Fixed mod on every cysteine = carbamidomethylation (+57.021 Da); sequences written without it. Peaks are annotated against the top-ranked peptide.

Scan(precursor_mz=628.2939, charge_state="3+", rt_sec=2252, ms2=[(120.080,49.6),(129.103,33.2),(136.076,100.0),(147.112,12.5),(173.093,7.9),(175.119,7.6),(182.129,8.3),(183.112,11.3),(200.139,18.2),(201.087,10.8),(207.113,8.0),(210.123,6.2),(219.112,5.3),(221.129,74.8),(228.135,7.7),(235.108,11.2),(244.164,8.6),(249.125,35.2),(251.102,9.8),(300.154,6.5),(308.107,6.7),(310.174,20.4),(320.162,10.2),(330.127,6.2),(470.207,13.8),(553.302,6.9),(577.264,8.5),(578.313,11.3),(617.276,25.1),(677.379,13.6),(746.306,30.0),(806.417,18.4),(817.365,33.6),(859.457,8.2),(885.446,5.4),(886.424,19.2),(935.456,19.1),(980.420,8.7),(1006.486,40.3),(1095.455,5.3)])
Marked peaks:
- y1 +K, 147.112
- y2 +Y, 310.174
- y3 +C, 470.207
- y4 +F, 617.276
- y5 +E, 746.306
- y6 +A, 817.365
- y7 +Y, 980.420
- y8 +D, 1095.455
- b2 +QV, 228.135
- y1-H2O, 129.103
- b2-H2O, 210.123
- b5-NH3, 553.302
- b8-H2O, 885.446
- b8-NH3, 886.424
- a2, 200.139
- int(AE-CO), 173.093
- int(AE), 201.087
- int(YA-CO), 207.113
- int(FA), 219.112
- int(YA), 235.108
- int(FC), 308.107
- F immonium, 120.080
- Y immonium, 136.076
Interpretation: QVVKDFADYAEFCYK
Reliability: near certain
Theoretical neutral mass: 1881.8607 Da
Precursor mass error: -0.5 ppm
Share of listed intensity explained: 60%
Measured neutral mass: 1881.860 Da
Stretches of unproven order: Q1-V2, V3-A7

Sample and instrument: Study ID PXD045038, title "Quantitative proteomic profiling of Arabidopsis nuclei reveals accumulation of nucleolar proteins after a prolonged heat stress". Source organism: Arabidopsis thaliana. Recorded for this sample: strain: Col-0; material: seedling nuclei; time: 15-day-old seedlings; medium: MS medium with 1% sucrose; extract: nuclear protein extract. Digestion: trypsin. Recorded on Q Exactive Plus.